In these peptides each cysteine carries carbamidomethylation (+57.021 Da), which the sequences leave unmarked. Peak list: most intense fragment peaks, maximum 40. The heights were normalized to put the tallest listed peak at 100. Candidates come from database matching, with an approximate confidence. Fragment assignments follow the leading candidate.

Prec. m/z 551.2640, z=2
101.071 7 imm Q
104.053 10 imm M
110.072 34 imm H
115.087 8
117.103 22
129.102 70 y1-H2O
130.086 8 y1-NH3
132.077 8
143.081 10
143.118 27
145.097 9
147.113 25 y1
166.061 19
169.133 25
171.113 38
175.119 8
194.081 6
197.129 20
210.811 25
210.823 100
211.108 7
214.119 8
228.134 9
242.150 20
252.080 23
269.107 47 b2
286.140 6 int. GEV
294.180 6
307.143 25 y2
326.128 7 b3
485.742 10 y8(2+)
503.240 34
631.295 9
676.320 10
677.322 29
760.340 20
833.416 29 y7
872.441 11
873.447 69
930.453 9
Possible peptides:
1) MHGEVLQCK - confident, 98%
Modified residues: only the fixed ones; Formula: C45H76N14O14S2; Mass error: +2.5 ppm; Explained intensity: 32%; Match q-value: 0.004; Neutral mass: 1100.513 Da

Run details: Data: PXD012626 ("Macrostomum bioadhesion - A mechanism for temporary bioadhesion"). This one is from Macrostomum lignano. Digestion enzyme: trypsin. Instrument = Q Exactive; fragmentation = HCD.